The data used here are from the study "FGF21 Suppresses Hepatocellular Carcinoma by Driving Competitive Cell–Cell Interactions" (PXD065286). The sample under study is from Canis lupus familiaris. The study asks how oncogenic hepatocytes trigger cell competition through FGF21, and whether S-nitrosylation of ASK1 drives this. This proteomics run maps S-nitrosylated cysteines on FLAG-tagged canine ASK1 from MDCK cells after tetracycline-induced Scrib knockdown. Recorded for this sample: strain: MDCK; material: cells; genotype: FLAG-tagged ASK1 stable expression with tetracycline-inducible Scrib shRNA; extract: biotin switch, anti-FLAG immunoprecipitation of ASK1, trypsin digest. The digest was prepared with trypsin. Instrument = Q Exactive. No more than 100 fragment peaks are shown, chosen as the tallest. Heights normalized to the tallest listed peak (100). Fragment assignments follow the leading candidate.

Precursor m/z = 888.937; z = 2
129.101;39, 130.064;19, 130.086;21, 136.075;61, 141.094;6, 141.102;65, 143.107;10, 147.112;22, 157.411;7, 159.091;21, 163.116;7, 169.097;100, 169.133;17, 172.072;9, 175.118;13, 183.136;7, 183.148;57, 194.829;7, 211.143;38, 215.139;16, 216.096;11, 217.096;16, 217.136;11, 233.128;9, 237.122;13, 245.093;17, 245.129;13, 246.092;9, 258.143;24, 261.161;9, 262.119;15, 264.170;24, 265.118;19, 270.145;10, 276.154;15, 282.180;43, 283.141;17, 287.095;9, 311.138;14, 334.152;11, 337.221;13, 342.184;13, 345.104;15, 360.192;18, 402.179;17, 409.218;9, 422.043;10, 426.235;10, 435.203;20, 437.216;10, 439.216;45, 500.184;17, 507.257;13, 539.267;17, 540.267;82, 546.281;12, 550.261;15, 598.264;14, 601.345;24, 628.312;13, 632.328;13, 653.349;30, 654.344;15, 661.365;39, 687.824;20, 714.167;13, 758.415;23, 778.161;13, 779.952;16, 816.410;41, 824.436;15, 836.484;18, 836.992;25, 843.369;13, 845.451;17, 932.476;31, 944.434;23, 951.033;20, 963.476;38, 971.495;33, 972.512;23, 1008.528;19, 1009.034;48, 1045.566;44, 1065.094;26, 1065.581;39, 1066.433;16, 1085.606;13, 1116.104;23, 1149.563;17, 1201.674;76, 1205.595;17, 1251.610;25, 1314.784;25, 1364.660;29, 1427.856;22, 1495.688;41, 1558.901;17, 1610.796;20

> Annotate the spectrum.
y1 +K (147.112) | y2 +E (276.154) | y3 +Y (439.216) | y4 +T (540.267) | y5 +I (653.349) | y6 +Y (816.410) | y7 +F (963.476) | y8 +W (1149.563) | y10 +NT (1364.660) | y11 +M (1495.688) | b2 +AP (169.097) | b3 +I (282.180) | b6 +MNT (628.312) | y1-H2O (129.101) | y1-NH3 (130.086) | y2-H2O (258.143) | b3-H2O (264.170) | b8-NH3 (944.434) | a2 (141.102) | internal PIM (342.184) | internal NTW (402.179) | internal TWF (435.203) | internal TWFY (598.264) | Imm-Y (136.075) | Imm-W (159.091)

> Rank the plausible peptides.
APIMNTWFYITYEK
How sure: 99%

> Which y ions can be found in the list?
y1, y2, y3, y4, y5, y6, y7, y8, y10 and y11.

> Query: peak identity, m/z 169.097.
The peak at m/z 169.097 comes from b2, that is, the first 2 residues (AP), charge 1+.